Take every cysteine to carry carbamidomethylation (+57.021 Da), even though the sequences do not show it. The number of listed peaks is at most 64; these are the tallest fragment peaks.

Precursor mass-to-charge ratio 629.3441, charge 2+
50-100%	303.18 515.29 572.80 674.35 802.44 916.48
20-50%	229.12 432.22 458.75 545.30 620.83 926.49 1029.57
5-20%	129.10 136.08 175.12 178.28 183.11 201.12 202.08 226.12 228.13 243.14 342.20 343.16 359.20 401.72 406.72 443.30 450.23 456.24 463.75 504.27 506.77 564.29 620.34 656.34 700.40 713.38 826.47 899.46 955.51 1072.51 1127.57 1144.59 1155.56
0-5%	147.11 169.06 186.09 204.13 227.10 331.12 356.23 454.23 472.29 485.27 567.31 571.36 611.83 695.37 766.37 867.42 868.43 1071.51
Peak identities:
y1	175.12
y2	303.18
y3	432.22
y4	545.30
y5	674.35
y6	802.44
y6++	401.72
y7	916.48
y7++	458.75
y8	1029.57
y8++	515.29
y9	1144.59
y9++	572.80
b2	229.12
b3	342.20
b4	456.24
b6	713.38
b7	826.47
b8	955.51
y5-H2O	656.34
y7-NH3	899.46
y7-NH3++	450.23
y8-NH3++	506.77
y9-NH3	1127.57
y9-NH3++	564.29
b5-NH3	567.31
b6-H2O	695.37
a2	201.12
parent-H2O++	620.34
parent-NH3++	620.83
int(IN)	228.13
int(NK)	243.14
int(DIN)	343.16
int(INK)	356.23
int(INKE)	485.27
Rank 1: IDINKEIEQR (99%)
PTMs: none | Monoisotopic mass: 1256.6725 Da | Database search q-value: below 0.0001 | From protein: Desmoglein-2 (DSG2, Q14126) | Position in protein: 845-854 | Protein's organism: Homo sapiens | Neutral mass: 1256.674 Da | Order not fixed by the main ion series: none

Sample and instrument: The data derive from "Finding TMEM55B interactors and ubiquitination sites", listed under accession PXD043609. In terms of species, the sample is from Homo sapiens. Conditions of this sample: strain: U2OS; material: cells; genotype: overexpression of TMEM55B-GFP; extract: GFP immunoprecipitation, gel bands. Protease used: trypsin. Setup: Orbitrap Fusion Lumos, HCD.